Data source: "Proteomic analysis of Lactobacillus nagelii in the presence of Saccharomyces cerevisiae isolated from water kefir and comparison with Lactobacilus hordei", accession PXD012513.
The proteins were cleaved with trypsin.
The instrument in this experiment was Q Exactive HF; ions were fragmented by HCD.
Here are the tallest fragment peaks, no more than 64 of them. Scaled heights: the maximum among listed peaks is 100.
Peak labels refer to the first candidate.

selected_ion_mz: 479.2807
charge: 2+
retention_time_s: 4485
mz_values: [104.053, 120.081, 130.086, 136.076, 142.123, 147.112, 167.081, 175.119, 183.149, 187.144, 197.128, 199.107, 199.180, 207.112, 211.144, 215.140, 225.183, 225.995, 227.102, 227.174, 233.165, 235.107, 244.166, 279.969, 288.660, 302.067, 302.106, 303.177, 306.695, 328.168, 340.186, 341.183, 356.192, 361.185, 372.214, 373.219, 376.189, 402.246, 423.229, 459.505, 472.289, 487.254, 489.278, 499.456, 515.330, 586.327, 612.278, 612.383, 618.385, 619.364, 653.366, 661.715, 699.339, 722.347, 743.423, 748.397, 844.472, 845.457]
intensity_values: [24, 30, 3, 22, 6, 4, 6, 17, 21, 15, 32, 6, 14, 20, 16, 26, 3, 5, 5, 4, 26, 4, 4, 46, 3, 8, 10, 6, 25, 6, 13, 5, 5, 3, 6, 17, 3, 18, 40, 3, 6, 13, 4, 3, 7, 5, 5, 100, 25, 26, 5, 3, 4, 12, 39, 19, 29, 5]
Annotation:
y6+	612.383
y7+	743.423
b2-H2O+	197.128
y8+	844.472
b2+	215.140
y6++	306.695
imm. M	104.053
internal PL-CO	183.149
y4+	402.246
y1+	175.119
internal PL	211.144
a2+	187.144
y5+	515.330
b3-H2O+	328.168
y7++	372.214
y3+	303.177
Putative peptide: ITMPLVGAR - confident
Modifications: none
Molecular formula: C42H76N12O11S
Monoisotopic mass: 956.5477 Da
Precursor error: -0.9 ppm
Intensity explained: 46%
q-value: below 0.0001
Organism: Liquorilactobacillus hordei
Measured neutral mass: 956.547 Da
Order taken from the database: G7-A8